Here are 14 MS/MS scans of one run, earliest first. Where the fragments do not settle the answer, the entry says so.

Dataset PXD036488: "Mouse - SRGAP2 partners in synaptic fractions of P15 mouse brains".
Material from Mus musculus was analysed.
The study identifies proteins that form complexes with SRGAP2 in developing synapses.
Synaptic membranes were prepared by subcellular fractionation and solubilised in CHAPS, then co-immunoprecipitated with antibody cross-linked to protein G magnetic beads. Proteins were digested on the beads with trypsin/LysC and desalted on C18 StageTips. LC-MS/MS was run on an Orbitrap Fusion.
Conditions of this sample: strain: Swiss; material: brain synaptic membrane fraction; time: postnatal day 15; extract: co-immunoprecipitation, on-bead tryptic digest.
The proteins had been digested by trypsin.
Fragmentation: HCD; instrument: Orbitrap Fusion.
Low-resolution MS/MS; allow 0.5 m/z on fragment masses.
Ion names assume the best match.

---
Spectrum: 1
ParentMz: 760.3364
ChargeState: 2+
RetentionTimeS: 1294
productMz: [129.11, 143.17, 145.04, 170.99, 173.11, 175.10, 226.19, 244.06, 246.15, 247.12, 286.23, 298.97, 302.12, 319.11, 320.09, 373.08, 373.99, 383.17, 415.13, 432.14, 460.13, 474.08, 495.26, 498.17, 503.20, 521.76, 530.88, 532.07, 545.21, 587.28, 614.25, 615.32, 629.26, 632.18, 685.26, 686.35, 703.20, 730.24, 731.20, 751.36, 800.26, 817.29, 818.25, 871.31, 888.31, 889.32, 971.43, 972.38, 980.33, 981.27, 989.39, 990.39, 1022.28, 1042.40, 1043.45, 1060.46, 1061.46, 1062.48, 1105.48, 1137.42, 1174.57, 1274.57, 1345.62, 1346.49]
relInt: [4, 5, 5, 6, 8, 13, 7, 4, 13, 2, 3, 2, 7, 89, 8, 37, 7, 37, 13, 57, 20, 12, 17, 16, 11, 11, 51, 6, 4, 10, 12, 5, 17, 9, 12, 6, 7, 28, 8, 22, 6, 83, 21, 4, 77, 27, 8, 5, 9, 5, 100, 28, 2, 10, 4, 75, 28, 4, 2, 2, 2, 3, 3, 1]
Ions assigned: 175.10 -> y1 +R | 373.08 -> y3 +TP | 888.31 -> y9 | 989.39 -> y10 +T | 495.26 -> y10^2 | 530.88 -> b5 | 632.18 -> b6 +T | 1345.62 -> b14 | 871.31 -> y9-NH3 | 971.43 -> y10-H2O | 614.25 -> b6-H2O | 503.20 -> a5 | 751.36 -> precursor-H2O^2 | 373.99 -> y3 iso1 | 532.07 -> b5 iso1 | 889.32 -> y9 iso1 | 990.39 -> y10 iso1 | 1346.49 -> b14 iso1
Best hit: QEEGSTSQEGGGTPR
P(correct): 60%

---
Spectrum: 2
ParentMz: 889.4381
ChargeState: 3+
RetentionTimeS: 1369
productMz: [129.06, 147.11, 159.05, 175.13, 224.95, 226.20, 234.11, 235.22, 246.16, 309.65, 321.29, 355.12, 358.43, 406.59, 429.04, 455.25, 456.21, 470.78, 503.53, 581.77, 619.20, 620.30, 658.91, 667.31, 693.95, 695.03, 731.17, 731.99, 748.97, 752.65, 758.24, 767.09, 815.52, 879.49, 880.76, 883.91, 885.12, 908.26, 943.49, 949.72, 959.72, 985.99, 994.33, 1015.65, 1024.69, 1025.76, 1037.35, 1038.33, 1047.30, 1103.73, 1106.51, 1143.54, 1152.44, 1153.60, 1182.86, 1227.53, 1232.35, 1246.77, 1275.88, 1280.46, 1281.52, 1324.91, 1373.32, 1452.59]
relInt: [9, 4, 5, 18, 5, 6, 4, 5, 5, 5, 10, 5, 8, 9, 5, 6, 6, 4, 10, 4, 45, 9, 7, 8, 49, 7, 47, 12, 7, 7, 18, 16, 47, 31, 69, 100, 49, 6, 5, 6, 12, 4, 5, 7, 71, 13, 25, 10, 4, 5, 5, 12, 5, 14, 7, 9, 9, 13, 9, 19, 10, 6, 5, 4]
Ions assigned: 175.13 -> y1 +R | 619.20 -> y6 | 908.26 -> y9 +SSD | 1037.35 -> y10 +E | 1152.44 -> y11 +D | 1280.46 -> y12 +K | 1452.59 -> y14 +GD | 959.72 -> y18^2 | 693.95 -> b13^2 | 758.24 -> b14^2 +K | 815.52 -> b15^2 +D | 1024.69 -> b19^2 | 1246.77 -> b24^2 | 731.17 -> b7-H2O | 1015.65 -> b19-H2O^2 | 159.05 -> a2 | 246.16 -> a3 | 620.30 -> y6 iso1 | 731.99 -> b7-H2O iso1 | 1038.33 -> y10 iso1 | 1281.52 -> y12 iso1
Best hit: VSSATFRPVIRGDKDESSDGGMAQR
P(correct): 90%
Precursor error: +1.7 ppm
Backbone bonds with an ion: 8 of 24
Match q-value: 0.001
Protein: Centrosomal protein of 170 kDa protein B (Cep170b, Q80U49)

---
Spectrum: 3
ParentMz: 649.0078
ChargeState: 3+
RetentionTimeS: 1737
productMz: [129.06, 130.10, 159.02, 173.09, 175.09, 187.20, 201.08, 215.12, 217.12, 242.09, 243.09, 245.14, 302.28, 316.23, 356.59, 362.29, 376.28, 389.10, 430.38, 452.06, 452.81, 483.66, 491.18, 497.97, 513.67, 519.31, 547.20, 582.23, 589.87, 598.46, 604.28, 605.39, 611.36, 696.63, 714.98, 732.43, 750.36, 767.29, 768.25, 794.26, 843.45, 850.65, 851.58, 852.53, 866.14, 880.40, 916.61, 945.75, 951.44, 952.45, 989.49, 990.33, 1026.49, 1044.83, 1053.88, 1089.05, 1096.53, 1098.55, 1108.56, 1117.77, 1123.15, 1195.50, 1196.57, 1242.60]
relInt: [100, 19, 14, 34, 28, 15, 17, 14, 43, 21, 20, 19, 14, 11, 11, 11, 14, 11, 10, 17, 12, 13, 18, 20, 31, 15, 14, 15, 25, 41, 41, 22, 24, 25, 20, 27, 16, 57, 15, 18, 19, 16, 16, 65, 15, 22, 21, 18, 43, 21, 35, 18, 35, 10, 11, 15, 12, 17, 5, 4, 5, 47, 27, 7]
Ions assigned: 175.09 -> y1 +R | 547.20 -> y4 +WGE | 604.28 -> y5 +G | 767.29 -> y6 +Y | 880.40 -> y7 +L | 951.44 -> y8 +A | 1098.55 -> y9 +F | 1195.50 -> y10 +P | 598.46 -> y10^2 | 852.53 -> y14^2 | 916.61 -> y15^2 +K | 611.36 -> y15^3 | 242.09 -> b2 +IK | 750.36 -> b6 | 497.97 -> b8^2 +PF | 843.45 -> y14-H2O^2 | 732.43 -> b6-H2O | 159.02 -> imm(W) | 768.25 -> y6 iso1 | 952.45 -> y8 iso1 | 1196.57 -> y10 iso1
Best hit: IKENKHPFALYGWGER
P(correct): 99%
Precursor error: +0.5 ppm
Backbone bonds with an ion: 10 of 15
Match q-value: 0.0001
Protein: Centriole, cilia and spindle-associated protein (Ccsap, Q8QZT2)

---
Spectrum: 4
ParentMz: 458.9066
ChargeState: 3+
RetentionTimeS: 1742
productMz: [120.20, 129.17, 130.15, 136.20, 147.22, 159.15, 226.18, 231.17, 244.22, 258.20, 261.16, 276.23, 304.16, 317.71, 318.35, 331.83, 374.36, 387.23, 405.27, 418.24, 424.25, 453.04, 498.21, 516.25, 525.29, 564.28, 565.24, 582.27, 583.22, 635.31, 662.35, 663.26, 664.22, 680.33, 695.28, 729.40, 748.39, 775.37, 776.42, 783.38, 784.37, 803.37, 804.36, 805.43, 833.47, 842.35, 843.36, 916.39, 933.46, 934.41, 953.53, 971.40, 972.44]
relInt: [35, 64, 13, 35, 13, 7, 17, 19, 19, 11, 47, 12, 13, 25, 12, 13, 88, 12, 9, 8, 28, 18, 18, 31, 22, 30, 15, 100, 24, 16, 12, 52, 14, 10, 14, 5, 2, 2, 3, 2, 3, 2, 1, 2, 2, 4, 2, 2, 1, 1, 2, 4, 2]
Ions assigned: 147.22 -> y1 +K | 261.16 -> y2 +N | 424.25 -> y3 +Y | 525.29 -> y4 +T | 582.27 -> y5 +G | 695.28 -> y6 +L | 842.35 -> y7 +F | 971.40 -> y8 +E | 276.23 -> b2 +QF | 680.33 -> b5 +KEF | 129.17 -> y1-H2O | 244.22 -> y2-NH3 | 387.23 -> b3-NH3 | 516.25 -> b4-NH3 | 662.35 -> b5-H2O | 331.83 -> b5-H2O^2 | 775.37 -> b6-H2O | 776.42 -> b6-NH3 | 258.20 -> b2-H2O or b4-H2O^2 | 453.04 -> precursor-H2O^3 | 120.20 -> imm(F) | 136.20 -> imm(Y) | 583.22 -> y5 iso1 | 843.36 -> y7 iso1 | 972.44 -> y8 iso1
Best hit: QFKEFLGTYNK
P(correct): 99%
Precursor error: +0.0 ppm
Backbone bonds with an ion: 9 of 10
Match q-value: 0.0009
Protein: Mitochondrial import inner membrane translocase subunit Tim9 (Timm9, Q9WV98)

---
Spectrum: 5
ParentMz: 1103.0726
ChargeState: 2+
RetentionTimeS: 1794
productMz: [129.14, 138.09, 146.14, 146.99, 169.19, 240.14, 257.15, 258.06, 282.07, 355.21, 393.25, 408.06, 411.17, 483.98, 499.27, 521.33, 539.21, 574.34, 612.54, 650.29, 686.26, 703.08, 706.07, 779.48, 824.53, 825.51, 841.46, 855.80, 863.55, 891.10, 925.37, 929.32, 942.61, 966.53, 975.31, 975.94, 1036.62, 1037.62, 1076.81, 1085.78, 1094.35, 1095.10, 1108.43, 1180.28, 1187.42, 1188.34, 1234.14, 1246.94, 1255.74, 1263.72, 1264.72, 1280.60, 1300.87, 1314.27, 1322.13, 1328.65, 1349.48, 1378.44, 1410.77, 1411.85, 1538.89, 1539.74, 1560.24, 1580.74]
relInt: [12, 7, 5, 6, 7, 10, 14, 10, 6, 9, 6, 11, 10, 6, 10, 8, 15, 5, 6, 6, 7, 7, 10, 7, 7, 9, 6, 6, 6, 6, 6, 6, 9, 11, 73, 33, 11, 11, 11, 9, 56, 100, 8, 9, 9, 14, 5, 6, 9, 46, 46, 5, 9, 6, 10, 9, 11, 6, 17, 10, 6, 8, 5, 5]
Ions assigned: 499.27 -> y4 | 824.53 -> y7 +HST | 966.53 -> y9 +AA | 1037.62 -> y10 +A | 1263.72 -> y12 +PE | 1410.77 -> y13 +F | 706.07 -> y13^2 | 1538.89 -> y14 +Q | 891.10 -> y16^2 +LE | 975.31 -> y18^2 +PA | 257.15 -> b2 +QQ | 942.61 -> b8 | 825.51 -> y15-H2O^2 | 240.14 -> b2-NH3 | 408.06 -> b4-NH3 | 521.33 -> b5-NH3 | 650.29 -> b6-NH3 | 925.37 -> b8-NH3 | 1094.35 -> precursor-H2O^2 | 1264.72 -> y12 iso1 | 1411.85 -> y13 iso1
Best hit: QQPALEQFPEAAAHSTPVKR
P(correct): 90%
Precursor error: -1.4 ppm
Backbone bonds with an ion: 9 of 19
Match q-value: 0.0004

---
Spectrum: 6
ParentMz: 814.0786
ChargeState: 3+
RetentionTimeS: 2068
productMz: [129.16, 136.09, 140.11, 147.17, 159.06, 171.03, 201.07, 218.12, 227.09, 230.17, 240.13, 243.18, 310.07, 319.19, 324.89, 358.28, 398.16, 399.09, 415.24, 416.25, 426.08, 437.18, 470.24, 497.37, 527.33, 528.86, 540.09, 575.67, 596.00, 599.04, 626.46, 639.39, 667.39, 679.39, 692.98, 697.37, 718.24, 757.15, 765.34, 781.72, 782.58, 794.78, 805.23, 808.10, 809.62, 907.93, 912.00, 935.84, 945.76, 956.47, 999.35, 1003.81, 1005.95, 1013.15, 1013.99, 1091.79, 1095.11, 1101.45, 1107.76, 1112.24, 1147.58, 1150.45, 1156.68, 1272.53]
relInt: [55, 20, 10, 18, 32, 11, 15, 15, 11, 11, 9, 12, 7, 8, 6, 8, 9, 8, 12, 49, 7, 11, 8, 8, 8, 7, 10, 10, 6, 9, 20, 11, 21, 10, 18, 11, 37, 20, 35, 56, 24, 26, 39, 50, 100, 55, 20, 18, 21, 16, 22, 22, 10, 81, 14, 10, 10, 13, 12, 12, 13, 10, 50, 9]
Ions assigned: 147.17 -> y1 +K | 218.12 -> y2 +A | 319.19 -> y3 +T | 416.25 -> y4 +P | 626.46 -> y6 +PL | 639.39 -> y12^2 | 697.37 -> y13^2 +D | 912.00 -> y17^2 | 1156.68 -> y22^2 | 310.07 -> b6^2 | 497.37 -> b14^3 | 794.78 -> b15^2 +V | 907.93 -> b17^2 +PE | 956.47 -> b18^2 +P | 1013.15 -> b19^2 +L | 1112.24 -> b21^2 +PT | 129.16 -> y1-H2O | 201.07 -> y2-NH3 | 1147.58 -> b22^2 or y22-H2O^2 | 808.10 -> precursor-H2O^3
Best hit: KGSSEESVDEDRGLVPEPLPTAK
P(correct): 99%
Precursor error: +0.4 ppm
Backbone bonds with an ion: 12 of 22
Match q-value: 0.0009
Protein: Ankyrin-2 (Ank2, Q8C8R3)

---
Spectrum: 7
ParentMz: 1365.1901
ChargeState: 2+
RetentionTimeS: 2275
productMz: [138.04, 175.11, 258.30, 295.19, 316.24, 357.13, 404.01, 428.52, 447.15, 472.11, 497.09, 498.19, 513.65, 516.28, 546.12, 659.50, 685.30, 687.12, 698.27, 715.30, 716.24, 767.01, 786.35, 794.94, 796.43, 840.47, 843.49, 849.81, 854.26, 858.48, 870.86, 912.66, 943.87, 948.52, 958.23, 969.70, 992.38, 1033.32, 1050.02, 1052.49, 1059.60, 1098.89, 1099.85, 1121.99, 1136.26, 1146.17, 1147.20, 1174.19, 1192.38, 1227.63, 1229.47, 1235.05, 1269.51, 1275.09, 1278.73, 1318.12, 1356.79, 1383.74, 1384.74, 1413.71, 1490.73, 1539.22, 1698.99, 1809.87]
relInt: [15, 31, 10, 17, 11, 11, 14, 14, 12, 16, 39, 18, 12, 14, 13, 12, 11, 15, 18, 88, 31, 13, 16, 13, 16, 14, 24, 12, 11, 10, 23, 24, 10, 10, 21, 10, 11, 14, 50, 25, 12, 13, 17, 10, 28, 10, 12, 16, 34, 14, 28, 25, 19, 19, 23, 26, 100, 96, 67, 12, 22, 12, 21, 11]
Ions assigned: 715.30 -> y6 | 843.49 -> y7 +Q | 1383.74 -> y12 | 1698.99 -> y15 +SLD | 1050.02 -> y19^2 | 1227.63 -> b24^2 | 1052.49 -> y9-NH3 | 1809.87 -> y16-NH3 | 948.52 -> y17-H2O^2 | 357.13 -> b4-H2O | 175.11 -> y1 or b2 | 716.24 -> y6 iso1 | 1384.74 -> y12 iso1
Best hit: SSSISAVPSSQSLDSVQPEQSRPVTR
P(correct): 90%
Precursor error: +1.1 ppm
Backbone bonds with an ion: 6 of 25
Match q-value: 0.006
Protein: Microtubule-associated tumor suppressor candidate 2 homolog (Mtus2, Q3UHD3)

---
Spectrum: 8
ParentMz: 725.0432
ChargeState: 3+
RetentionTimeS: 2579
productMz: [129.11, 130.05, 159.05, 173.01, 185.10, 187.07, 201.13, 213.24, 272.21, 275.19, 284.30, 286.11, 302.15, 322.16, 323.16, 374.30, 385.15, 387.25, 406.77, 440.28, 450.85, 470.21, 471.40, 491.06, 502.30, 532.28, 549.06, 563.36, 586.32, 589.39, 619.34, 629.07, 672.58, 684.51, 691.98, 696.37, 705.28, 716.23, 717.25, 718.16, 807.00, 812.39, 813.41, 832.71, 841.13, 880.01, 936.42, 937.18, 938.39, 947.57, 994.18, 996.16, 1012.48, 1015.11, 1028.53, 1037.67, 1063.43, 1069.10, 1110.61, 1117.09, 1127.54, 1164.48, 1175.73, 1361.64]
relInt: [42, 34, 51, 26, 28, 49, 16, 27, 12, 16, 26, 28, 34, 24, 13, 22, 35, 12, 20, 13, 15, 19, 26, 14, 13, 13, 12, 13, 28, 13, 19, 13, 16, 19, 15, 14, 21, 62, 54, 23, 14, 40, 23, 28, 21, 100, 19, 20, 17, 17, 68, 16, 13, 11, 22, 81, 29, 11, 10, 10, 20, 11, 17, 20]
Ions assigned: 275.19 -> y2 +KK | 374.30 -> y3 +V | 586.32 -> y5 +PD | 812.39 -> y7 +PE | 406.77 -> y7^2 | 1028.53 -> y9 +SE | 880.01 -> y15^2 | 936.42 -> y16^2 +L | 994.18 -> y17^2 +D | 1037.67 -> y18^2 +S | 187.07 -> b2 +VS | 302.15 -> b3 +D | 1361.64 -> b12 | 129.11 -> y1-H2O | 1127.54 -> b10-H2O | 159.05 -> a2 | 813.41 -> y7 iso1
Best hit: VSDLGQFIRESEPEPDVKK
P(correct): 99%
Precursor error: +0.7 ppm
Backbone bonds with an ion: 9 of 18
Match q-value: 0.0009
Protein: A-kinase anchor protein 10, mitochondrial (Akap10, O88845)

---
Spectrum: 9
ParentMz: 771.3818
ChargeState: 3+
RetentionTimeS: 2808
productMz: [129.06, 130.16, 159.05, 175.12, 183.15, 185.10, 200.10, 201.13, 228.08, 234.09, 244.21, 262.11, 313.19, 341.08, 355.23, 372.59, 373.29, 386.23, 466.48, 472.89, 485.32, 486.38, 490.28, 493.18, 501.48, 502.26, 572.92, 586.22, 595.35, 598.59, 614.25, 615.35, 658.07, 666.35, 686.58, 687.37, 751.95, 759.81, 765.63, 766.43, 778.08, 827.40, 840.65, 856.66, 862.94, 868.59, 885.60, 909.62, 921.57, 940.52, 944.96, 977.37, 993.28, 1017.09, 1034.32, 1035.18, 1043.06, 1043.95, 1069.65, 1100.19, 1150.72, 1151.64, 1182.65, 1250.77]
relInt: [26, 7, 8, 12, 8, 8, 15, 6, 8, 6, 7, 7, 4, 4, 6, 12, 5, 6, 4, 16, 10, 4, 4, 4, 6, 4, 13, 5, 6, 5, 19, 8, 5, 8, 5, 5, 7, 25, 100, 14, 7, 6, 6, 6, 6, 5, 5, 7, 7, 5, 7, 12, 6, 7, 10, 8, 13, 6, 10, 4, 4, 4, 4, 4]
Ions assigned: 175.12 -> y1 +R | 372.59 -> y5^2 | 472.89 -> y7^2 +AE | 572.92 -> y9^2 +AE | 1043.06 -> y18^2 | 228.08 -> b2 +QV | 940.52 -> b9 | 1069.65 -> b19^2 | 313.19 -> y2-H2O | 200.10 -> a2 | 977.37 -> y16-H2O^2 or y16-NH3^2 | 1034.32 -> y18-H2O^2 or y18-NH3^2 | 765.63 -> precursor-H2O^3
Best hit: QVGGLAEREVEAEAESYYRR
P(correct): 90%
Precursor error: +1.9 ppm
Backbone bonds with an ion: 6 of 19
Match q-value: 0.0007
Protein: Phospholipid phosphatase-related protein type 3 (Plppr3, Q7TPB0)

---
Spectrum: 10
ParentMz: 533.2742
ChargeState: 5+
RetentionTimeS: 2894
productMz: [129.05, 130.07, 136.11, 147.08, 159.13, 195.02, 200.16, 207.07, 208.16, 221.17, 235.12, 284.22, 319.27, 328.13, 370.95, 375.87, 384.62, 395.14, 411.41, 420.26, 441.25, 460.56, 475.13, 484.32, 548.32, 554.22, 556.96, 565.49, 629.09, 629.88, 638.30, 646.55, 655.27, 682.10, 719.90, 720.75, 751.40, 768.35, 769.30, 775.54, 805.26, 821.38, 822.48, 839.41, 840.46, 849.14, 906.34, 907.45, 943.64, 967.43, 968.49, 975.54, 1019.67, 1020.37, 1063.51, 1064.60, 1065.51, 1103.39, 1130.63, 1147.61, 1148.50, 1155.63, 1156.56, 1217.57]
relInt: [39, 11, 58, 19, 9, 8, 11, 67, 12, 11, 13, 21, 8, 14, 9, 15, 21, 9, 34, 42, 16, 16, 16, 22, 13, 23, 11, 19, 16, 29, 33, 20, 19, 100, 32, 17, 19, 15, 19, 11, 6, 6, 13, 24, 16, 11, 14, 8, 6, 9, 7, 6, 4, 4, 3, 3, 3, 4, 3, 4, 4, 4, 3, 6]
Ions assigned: 147.08 -> y1 +K | 284.22 -> y2 +H | 769.30 -> y6 | 906.34 -> y7 +H | 1019.67 -> y8 +L | 1147.61 -> y9 +Q | 638.30 -> y10^2 +Q | 719.90 -> y11^2 +Y | 655.27 -> b5 | 328.13 -> b5^2 | 768.35 -> b6 +L | 384.62 -> b6^2 | 839.41 -> b7 +A | 420.26 -> b7^2 | 967.43 -> b8 +Q | 484.32 -> b8^2 | 548.32 -> b9^2 +Q | 129.05 -> y1-H2O | 1130.63 -> y9-NH3 | 775.54 -> y12-H2O^2 | 821.38 -> b7-H2O | 207.07 -> b3^2 or y3^2 | 395.14 -> b3-H2O or y3-H2O | 751.40 -> b6-NH3 or y6-H2O | 822.48 -> b13^2 or b7-NH3 | 136.11 -> imm(Y) | 159.13 -> imm(W) | 840.46 -> b7 iso1 | 907.45 -> y7 iso1 | 1148.50 -> y9 iso1
Best hit: QQRLELAQQEYQQLHAVWEHK
P(correct): 99%
Precursor error: -2.5 ppm
Backbone bonds with an ion: 13 of 20
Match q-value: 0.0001
Protein: Protein KIBRA (Wwc1, Q5SXA9)

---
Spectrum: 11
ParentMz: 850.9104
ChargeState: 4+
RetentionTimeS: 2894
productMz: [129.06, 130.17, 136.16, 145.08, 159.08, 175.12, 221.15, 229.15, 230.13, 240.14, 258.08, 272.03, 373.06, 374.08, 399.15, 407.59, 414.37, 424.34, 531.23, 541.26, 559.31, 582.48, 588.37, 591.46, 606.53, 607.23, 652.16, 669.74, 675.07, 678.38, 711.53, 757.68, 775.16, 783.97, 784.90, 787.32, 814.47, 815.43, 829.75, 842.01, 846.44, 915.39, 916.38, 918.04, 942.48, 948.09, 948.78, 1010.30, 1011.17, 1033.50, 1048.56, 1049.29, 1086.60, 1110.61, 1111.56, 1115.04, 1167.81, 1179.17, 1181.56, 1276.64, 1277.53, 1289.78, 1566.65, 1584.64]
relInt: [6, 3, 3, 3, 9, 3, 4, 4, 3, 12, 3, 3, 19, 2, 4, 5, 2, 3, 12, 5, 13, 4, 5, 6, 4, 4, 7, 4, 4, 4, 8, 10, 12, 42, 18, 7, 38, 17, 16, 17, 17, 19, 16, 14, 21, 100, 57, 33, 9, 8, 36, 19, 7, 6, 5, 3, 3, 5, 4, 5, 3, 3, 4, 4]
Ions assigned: 175.12 -> y1 +R | 588.37 -> y6 | 814.47 -> y8 +PE | 407.59 -> y8^2 | 915.39 -> y9 +T | 1181.56 -> y11 +HE | 783.97 -> y15^2 | 948.09 -> y27^3 | 1048.56 -> y29^3 +DW | 145.08 -> b2 +GS | 258.08 -> b3 +L | 373.06 -> b4 +D | 559.31 -> b5 +W | 757.68 -> b14^2 | 1584.64 -> b15 +A | 918.04 -> b17^2 +HL | 1110.61 -> b21^2 | 1179.17 -> b22^2 +H | 399.15 -> y4-NH3 | 240.14 -> b3-H2O | 541.26 -> b5-H2O | 531.23 -> a5 | 829.75 -> y24^3 or b23^3 | 942.48 -> y27-H2O^3 or y27-NH3^3 | 1010.30 -> b19^2 or y28^3 | 846.44 -> precursor-H2O^4 | 159.08 -> imm(W) | 374.08 -> b4 iso1 | 815.43 -> y8 iso1
Best hit: GSLDWPEEERGSGLAHLPSSNHETPEATLAGR
P(correct): 99%
Precursor error: +1.3 ppm
Backbone bonds with an ion: 13 of 31
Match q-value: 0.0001
Protein: Centrosomal protein of 170 kDa protein B (Cep170b, Q80U49)

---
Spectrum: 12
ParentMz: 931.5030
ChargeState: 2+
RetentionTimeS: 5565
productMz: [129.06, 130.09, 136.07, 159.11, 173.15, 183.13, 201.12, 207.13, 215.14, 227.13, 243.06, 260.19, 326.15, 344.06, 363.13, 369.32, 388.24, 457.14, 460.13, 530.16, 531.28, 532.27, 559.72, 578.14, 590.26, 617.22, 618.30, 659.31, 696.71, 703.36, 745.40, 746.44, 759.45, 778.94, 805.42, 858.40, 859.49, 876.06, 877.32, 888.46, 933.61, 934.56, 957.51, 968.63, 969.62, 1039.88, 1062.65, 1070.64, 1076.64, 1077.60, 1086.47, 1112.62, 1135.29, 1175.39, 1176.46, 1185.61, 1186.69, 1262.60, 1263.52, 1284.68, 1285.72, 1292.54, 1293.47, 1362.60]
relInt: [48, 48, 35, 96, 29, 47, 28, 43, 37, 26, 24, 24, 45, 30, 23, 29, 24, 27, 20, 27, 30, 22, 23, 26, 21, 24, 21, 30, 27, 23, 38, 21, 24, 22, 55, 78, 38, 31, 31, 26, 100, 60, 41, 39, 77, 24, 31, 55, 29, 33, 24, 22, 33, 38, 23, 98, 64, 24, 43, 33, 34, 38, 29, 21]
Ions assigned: 617.22 -> y5 | 745.40 -> y6 +Q | 858.40 -> y7 +I | 957.51 -> y8 +V | 1070.64 -> y9 +L | 1185.61 -> y10 +D | 1284.68 -> y11 +V | 363.13 -> b3 +SFQ | 578.14 -> b5 +NT | 201.12 -> y2-H2O | 460.13 -> b4-NH3 | 659.31 -> b6-H2O | 207.13 -> a2 | 888.46 -> y15^2 or b8-NH3 | 746.44 -> y6 iso1 | 859.49 -> y7 iso1 | 1186.69 -> y10 iso1
Best hit: SFQNTVDLVIQRELTV
P(correct): 99%
Precursor error: -1.7 ppm
Backbone bonds with an ion: 8 of 15
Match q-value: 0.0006
Protein: Leucine-rich repeat-containing protein 7 (Lrrc7, Q80TE7)

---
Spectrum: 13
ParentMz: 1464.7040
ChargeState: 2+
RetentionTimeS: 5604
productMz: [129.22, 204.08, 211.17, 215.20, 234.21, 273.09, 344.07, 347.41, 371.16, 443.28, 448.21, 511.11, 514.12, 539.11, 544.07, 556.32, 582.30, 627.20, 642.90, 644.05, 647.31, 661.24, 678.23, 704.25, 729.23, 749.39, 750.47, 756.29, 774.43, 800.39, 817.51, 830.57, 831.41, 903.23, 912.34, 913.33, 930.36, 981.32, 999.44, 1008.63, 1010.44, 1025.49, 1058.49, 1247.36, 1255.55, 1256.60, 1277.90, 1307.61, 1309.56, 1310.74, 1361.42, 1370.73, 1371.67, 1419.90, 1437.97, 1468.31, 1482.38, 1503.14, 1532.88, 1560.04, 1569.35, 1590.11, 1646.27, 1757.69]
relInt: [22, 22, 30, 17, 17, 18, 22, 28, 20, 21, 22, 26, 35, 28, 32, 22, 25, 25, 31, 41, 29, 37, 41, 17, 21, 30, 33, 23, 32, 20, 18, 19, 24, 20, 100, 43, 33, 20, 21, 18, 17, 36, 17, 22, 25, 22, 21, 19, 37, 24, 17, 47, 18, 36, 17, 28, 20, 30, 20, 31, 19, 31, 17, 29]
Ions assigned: 234.21 -> y2 +SK | 347.41 -> y3 +L | 448.21 -> y4 +T | 678.23 -> y6 +TE | 749.39 -> y7 +A | 912.34 -> y8 +Y | 1025.49 -> y9 +I | 1255.55 -> y11 +DD | 1370.73 -> y12 +D | 1757.69 -> y15 +EEE | 371.16 -> b4 | 556.32 -> b6 +GQ | 627.20 -> b7 +A | 774.43 -> b8 +F | 831.41 -> b9 +G | 930.36 -> b10 +V | 1058.49 -> b12 +GA | 661.24 -> y6-NH3 | 539.11 -> b6-NH3 | 756.29 -> b8-H2O | 913.33 -> y8 iso1 | 1256.60 -> y11 iso1 | 1371.67 -> y12 iso1
Best hit: LGISGQAFGVGALEEEDDDIYATETLSK
P(correct): 99%
Precursor error: +0.4 ppm
Backbone bonds with an ion: 17 of 27
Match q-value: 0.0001
Protein: G patch domain-containing protein 1 (Gpatch1, Q9DBM1)

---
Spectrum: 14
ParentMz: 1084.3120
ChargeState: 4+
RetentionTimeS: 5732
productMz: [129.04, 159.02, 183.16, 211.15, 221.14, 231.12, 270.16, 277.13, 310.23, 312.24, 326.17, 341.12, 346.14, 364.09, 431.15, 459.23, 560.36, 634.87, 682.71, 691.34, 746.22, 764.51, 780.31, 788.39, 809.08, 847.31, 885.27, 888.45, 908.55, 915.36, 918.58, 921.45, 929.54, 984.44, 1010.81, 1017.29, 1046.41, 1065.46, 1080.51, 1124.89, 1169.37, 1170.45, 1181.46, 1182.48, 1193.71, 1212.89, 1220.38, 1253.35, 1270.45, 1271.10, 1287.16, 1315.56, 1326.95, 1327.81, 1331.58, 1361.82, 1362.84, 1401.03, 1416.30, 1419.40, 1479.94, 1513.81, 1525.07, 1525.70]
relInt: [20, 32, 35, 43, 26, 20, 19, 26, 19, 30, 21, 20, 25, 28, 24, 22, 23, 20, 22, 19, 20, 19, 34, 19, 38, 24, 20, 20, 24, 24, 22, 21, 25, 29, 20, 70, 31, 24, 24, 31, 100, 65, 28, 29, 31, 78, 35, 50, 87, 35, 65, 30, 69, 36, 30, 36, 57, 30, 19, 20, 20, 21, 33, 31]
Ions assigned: 560.36 -> y5 | 788.39 -> y7 +EV | 1169.37 -> y21^2 | 1212.89 -> y22^2 +S | 809.08 -> y22^3 | 1270.45 -> y23^2 +D | 847.31 -> y23^3 | 908.55 -> y25^3 +AL | 1017.29 -> y28^3 +PDL | 277.13 -> b2 +FE | 364.09 -> b3 +S | 129.04 -> y1-H2O | 346.14 -> b3-H2O | 1182.48 -> b11-NH3 | 459.23 -> b4-H2O or y8^2 | 1181.46 -> b11-H2O or y33^3 | 1253.35 -> b24^2 or y35^3 | 1326.95 -> y24^2 or b25^2 | 1525.07 -> y28^2 or b29^2
Best hit: FESITTNGDSFSPDLALDSPGTDHFVIIAQLKEEVATLKK
P(correct): 90%
Precursor error: +4.2 ppm
Backbone bonds with an ion: 9 of 39
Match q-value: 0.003
Protein: Protein FAM76A (Fam76a, Q922G2)